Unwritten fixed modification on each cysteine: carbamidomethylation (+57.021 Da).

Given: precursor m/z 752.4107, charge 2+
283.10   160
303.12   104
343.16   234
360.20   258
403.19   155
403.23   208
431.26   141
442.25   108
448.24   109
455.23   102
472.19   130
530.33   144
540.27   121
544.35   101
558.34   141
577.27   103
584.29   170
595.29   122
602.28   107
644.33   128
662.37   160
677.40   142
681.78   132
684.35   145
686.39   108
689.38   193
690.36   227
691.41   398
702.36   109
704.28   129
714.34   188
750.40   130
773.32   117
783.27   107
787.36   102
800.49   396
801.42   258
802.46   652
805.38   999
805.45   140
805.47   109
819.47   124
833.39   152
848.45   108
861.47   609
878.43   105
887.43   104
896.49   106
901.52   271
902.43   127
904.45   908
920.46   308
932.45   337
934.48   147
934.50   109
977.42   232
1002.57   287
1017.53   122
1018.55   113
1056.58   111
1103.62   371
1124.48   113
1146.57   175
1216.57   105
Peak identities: 360.20 y4, 558.34 y6, 689.38 y7, 802.46 y8, 901.52 y9, 1002.57 y10, 1103.62 y11, 702.36 b7, 684.35 b7-H2O
First choice: ASELTTVLMVVGAGR
Confidence in the match: almost certain, 99%
Monoisotopic mass: 1502.8127 Da
Precursor mass error: -3.9 ppm
Explained intensity: 19%
Backbone bonds with an ion: 7 of 14
Measured neutral mass: 1502.807 Da
Order not shown by the fragments: A1-L4, G12-R15

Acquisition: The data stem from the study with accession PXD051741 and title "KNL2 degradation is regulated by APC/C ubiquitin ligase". The sample analysed here came from Arabidopsis thaliana. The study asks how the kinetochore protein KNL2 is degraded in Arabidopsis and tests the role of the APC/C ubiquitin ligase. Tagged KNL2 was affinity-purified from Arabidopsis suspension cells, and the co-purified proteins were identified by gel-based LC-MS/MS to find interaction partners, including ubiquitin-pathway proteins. Recorded for this sample: extract: IgG bead affinity purification, in-gel tryptic digest. The digestion used trypsin. The peptides were measured on maXis.